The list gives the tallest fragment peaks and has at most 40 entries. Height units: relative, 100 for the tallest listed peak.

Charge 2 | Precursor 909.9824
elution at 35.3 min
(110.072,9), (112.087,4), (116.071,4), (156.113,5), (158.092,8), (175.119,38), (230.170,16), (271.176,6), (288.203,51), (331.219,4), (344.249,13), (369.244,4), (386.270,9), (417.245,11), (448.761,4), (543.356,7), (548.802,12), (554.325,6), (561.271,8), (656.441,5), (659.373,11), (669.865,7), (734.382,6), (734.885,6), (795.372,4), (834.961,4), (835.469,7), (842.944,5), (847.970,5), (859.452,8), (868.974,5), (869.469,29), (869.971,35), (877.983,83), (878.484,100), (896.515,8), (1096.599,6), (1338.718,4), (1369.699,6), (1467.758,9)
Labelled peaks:
y1 +R	175.119
y2 +L	288.203
y3 +E	417.245
y5 +IE	659.373
y7 +AE	859.452
b1 +[TMT6plex]-R	386.270
y1-17	158.092
y2-17	271.176
y12-64	1369.699
b3-17	554.325
b6-64	896.515
b8-64	1096.599
b10-64	1338.718
b11-64	1467.758
a3	543.356
prec-64^2+	877.983
immonium R-17	112.087
tag ion	230.170
prec-64^2+ 13C	878.484
Sequence: [TMT6plex]-RANLM[Oxidation]Q[Deamidated]AEIEELR [85%] / [TMT6plex]-RAN[Deamidated]LM[Oxidation]QAEIEELR [10%]
Localization is not certain.
Mods: a TMT 6/10/11-plex tag on the N-terminus, oxidation on M5 and deamidation on Q6; Molecular formula: C73[13C]4H132N21[15N]O26S; Precursor error: -0.3 ppm; Matched intensity: 68%; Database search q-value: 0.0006; Protein match: Myosin-4 (Myh4, Q5SX39); Protein's organism: Mus musculus; Measured neutral mass: 1817.950 Da

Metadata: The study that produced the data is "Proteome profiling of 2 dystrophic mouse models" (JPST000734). This sample is of Mus musculus origin. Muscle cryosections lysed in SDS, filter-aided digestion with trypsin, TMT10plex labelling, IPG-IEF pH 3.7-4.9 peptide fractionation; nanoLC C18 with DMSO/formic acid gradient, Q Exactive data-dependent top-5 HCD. The protein sample was treated with trypsin for digestion. MS2 spectra: HCD, acquired on Q Exactive.